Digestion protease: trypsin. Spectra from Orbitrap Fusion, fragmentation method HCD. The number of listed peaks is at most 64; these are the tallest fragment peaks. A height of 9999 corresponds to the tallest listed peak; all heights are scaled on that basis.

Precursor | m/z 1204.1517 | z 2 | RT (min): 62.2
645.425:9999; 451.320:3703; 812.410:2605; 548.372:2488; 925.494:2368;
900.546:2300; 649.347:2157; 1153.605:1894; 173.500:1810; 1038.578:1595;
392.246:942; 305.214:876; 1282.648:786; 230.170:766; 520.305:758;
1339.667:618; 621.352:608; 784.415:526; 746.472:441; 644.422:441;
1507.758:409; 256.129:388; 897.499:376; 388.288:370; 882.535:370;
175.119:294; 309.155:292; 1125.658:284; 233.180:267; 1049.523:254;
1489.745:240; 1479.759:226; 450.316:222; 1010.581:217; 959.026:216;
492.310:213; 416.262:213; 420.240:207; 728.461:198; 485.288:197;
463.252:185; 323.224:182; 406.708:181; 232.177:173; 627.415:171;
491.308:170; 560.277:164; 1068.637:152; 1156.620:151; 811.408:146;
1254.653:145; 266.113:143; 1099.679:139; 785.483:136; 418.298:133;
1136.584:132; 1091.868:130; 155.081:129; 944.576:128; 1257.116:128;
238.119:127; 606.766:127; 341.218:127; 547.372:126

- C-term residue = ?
  Lysine, written K.

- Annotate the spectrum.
  451.320	y1 +K[TMTpro]
548.372	y2 +P
645.425	y3 +P
746.472	y4 +T
900.546	y6 +PG
1068.637	y8 +PA
1125.658	y9 +G
392.246	b1 +[TMTpro]-S
520.305	b2 +Q
649.347	b3 +E
812.410	b4 +Y
925.494	b5 +L
1038.578	b6 +L
1153.605	b7 +D
1282.648	b8 +E
1339.667	b9 +G
1507.758	b11 +PA
627.415	y3-H2O
728.461	y4-H2O
785.483	y5-H2O
882.535	y6-H2O
1136.584	b7-NH3
1489.745	b11-H2O
492.310	a2
621.352	a3
784.415	a4
897.499	a5
1010.581	a6
1254.653	a8
1479.759	a11
155.081	int(GP)
238.119	int(PGT-H2O)
256.129	int(PGT)
305.214	cleaved tag

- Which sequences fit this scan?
  - [TMTpro]-SQEYLLDEGPAPGTPPK[TMTpro] 99%

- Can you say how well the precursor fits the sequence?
  The mass error is -1.6 ppm, as the calculated m/z is 1204.1537.

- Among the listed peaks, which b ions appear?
  b1, b2, b3, b4, b5, b6, b7, b8, b9 and b11.